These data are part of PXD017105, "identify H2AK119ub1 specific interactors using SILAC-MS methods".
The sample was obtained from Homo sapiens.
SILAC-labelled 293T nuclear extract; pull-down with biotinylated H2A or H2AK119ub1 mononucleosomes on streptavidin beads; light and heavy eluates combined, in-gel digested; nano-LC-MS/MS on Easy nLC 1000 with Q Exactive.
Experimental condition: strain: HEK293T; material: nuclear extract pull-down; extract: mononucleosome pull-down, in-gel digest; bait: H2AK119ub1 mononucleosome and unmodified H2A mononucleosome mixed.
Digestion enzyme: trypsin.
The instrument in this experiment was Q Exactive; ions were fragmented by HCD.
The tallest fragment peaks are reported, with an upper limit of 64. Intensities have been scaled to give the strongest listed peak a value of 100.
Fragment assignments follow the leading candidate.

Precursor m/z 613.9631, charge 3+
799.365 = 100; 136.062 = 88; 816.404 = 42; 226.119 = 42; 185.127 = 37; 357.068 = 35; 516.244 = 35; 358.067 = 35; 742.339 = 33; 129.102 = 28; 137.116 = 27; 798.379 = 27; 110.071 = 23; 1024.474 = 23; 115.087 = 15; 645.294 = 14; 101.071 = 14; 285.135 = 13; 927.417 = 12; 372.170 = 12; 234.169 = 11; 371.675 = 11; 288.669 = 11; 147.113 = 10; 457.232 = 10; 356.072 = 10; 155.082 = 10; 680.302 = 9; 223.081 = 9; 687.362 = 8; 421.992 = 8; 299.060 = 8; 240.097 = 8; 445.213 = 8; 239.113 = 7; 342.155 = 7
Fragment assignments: 185.127: y1 +R[+10.0083]; 445.213: y3 +ME; 516.244: y4 +A; 645.294: y5 +E; 742.339: y6 +P; 371.675: y6^2+; 799.365: y7 +G; 927.417: y8 +Q; 1024.474: y9 +P; 234.169: b2 +K[+8.0142]P; 687.362: b6; 816.404: b7 +E; 457.232: b8^2+ +P; 155.082: internal GP; 226.119: internal PQ; 239.113: internal TH; 680.302: internal PTHSQE; 101.071: Q immonium; 110.071: H immonium
Ranked matches:
1. K[+8.0142]PTHSQEPQGPEAMER[+10.0083] - secure, 99%
Mods: a heavy SILAC label on K1 and a heavy SILAC label on R16 | Elemental formula: C63[13C]12H120N18[15N]6O27S | Monoisotopic mass: 1838.8700 Da | Precursor mass error: -1.4 ppm | Share of listed intensity explained: 56% | Bond coverage: 10 of 15 | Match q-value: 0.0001 | Source protein: DNA-directed RNA polymerase I subunit RPA1 (POLR1A, O95602) | Location: 1485-1500 | Neutral mass: 1838.867 Da